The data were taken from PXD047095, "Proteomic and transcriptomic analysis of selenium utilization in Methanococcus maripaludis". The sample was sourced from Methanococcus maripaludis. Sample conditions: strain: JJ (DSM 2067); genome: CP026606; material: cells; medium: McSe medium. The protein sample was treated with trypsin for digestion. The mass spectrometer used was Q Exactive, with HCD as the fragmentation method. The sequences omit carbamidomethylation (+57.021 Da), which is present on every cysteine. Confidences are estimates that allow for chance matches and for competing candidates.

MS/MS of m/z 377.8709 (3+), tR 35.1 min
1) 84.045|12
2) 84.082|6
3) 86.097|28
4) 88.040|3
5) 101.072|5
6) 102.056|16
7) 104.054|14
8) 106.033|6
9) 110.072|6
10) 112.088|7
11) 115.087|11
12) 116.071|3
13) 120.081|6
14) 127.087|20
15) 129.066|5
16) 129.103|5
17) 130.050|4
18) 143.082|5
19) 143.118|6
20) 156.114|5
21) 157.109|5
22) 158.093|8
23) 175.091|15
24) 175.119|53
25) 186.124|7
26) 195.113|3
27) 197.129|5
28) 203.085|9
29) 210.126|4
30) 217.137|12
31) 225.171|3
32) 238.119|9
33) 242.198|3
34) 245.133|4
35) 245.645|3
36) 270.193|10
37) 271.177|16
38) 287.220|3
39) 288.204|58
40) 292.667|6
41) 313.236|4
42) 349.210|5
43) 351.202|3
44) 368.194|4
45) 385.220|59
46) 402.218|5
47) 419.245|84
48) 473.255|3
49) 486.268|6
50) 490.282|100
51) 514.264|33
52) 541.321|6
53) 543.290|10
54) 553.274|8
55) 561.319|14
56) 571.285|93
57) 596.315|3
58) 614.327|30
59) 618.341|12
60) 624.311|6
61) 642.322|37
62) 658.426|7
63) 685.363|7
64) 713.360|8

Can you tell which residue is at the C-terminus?
It is arginine (R).

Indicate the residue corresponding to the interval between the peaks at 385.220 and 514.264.
The interval measures 129.044 and matches glutamate (E), residue mass 129.043.

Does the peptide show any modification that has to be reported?
No reportable modification.

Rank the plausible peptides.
{"RIDEGAAMIR": "99%"}

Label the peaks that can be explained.
175.119  y1
288.204  y2
419.245  y3
210.126  y3^2
490.282  y4
245.645  y4^2
561.319  y5
618.341  y6
270.193  b2
385.220  b3
514.264  b4
571.285  b5
642.322  b6
713.360  b7
157.109  y1-18
158.093  y1-17
271.177  y2-17
402.218  y3-17
473.255  y4-17
127.087  b2-17^2
368.194  b3-17
553.274  b5-18
624.311  b6-18
242.198  a2
486.268  a4
543.290  a5
614.327  a6
685.363  a7
101.072  int(GA-28)
115.087  int(AA-28)
129.066  int(GA)
143.082  int(AA)
175.091  int(AM-28)
203.085  int(AM)
217.137  int(MI-28)
245.133  int(MI)
84.045  E-18 immonium
86.097  L/I immonium
88.040  D immonium
102.056  E immonium
104.054  M immonium
112.088  R-17 immonium

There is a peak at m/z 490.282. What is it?
Ion y4 is the peak at m/z 490.282: the last 4 residues (AMIR), charge 1+.

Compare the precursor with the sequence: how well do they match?
Calc. m/z 377.8695, error +3.7 ppm.

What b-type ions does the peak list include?
b2, b3, b4, b5, b6 and b7.